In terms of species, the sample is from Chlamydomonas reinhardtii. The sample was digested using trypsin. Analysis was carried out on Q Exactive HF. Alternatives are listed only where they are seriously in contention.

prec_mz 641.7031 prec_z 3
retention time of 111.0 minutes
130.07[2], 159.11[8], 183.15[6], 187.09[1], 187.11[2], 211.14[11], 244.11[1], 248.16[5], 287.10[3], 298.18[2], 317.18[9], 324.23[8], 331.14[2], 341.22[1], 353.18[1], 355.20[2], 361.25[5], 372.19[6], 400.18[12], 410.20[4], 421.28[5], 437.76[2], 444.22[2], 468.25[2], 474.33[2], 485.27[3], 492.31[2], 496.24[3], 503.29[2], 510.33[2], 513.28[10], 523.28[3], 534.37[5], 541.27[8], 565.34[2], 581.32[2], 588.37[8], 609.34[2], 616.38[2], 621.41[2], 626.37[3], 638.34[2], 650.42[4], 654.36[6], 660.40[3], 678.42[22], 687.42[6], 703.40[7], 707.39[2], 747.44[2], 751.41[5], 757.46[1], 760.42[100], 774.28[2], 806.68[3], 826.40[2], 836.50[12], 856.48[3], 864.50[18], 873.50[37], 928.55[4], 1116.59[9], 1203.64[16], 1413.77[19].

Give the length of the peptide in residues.
It has 18 residues.

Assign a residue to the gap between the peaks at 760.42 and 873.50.
Taking the difference yields 113.08, in agreement with leucine or isoleucine (L/I), residue mass 113.08.

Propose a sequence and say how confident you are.
SVPILPISGWLGDNLITK
Match confidence: 0.99
Next best: none in contention

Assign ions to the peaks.
159.11 a2; 183.15 internal-PI-CO; 187.11 b2; 211.14 internal-PI; 244.11 internal-GW; 248.16 y2; 287.10 internal-GDN; 298.18 internal-PIS; 324.23 internal-PIL; 331.14 internal-SGW; 341.22 internal-NLI; 355.20 internal-PISG; 361.25 y3; 400.18 internal-LGDN; 421.28 internal-PILP; 444.22 internal-ISGW; 474.33 y4; 492.31 b5-H2O; 510.33 b5; 534.37 internal-PILPI; 541.27 internal-PISGW; 588.37 y5; 654.36 internal-PISGWL; 703.40 y6; 707.39 y13^2; 760.42 y7; 856.48 y8-NH3; 873.50 y8; 1116.59 y10; 1203.64 y11; 1413.77 y13

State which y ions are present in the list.
y2, y3, y4, y5, y6, y7, y8, y10, y11 and y13.

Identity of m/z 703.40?
Ion y6 is the peak at m/z 703.40: the last 6 residues (DNLITK), charge 1+.

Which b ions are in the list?
b2 and b5.

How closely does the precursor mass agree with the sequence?
Against the calculated m/z of 641.7032, the error is -0.1 ppm.